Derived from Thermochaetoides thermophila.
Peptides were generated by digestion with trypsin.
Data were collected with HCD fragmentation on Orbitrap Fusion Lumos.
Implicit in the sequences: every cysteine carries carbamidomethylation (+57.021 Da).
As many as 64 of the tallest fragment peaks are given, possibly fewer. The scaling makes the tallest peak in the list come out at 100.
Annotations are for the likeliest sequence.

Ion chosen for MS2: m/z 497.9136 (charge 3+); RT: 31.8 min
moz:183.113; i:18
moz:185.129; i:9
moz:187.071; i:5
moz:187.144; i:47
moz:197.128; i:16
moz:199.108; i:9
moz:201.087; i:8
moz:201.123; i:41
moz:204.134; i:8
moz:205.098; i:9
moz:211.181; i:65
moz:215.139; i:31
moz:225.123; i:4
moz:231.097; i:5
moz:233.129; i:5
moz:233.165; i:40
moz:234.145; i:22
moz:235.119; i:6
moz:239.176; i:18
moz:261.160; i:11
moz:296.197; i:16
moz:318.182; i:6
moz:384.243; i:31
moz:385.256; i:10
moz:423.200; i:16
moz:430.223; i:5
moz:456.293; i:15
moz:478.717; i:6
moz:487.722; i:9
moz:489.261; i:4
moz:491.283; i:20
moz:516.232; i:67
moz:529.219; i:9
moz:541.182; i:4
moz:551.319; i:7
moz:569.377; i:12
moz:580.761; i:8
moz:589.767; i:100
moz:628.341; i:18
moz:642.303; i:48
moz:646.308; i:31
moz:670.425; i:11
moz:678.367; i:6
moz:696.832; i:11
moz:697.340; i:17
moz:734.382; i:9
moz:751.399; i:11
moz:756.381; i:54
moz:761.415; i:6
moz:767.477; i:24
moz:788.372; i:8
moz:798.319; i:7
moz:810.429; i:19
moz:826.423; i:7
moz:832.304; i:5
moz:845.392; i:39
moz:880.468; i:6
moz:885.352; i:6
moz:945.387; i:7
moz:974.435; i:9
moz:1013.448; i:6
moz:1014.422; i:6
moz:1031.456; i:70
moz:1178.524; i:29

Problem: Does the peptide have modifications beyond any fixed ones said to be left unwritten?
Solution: No, none to report.

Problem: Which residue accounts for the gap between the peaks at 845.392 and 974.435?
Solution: A difference of 129.043 is observed; it matches glutamate (E), residue mass 129.043.

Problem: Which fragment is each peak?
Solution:
* 183.113 = b2-H2O
* 187.071 = internal GE
* 187.144 = internal TL-CO
* 197.128 = internal TL-H2O
* 201.123 = b2
* 205.098 = internal FG
* 215.139 = internal TL
* 233.165 = internal LF-CO
* 234.145 = y2
* 261.160 = internal LF
* 296.197 = b3-H2O
* 318.182 = internal LFG
* 423.200 = y8^2+
* 478.717 = y9-H2O^2+
* 487.722 = y9^2+
* 491.283 = y5
* 516.232 = y10^2+
* 580.761 = y11-H2O^2+
* 589.767 = y11^2+
* 628.341 = y6
* 646.308 = y12^2+
* 696.832 = y13^2+
* 788.372 = y7
* 845.392 = y8
* 974.435 = y9
* 1013.448 = y10-H2O
* 1014.422 = y10-NH3
* 1031.456 = y10
* 1178.524 = y11

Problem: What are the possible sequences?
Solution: VTLFGEGCHGSLSK
Estimated confidence: 99%
Probably mixed in: NDPTIAPLR (2+), giving y3 385.256, y4 456.293, y5 569.377, y6 670.425, y7 767.477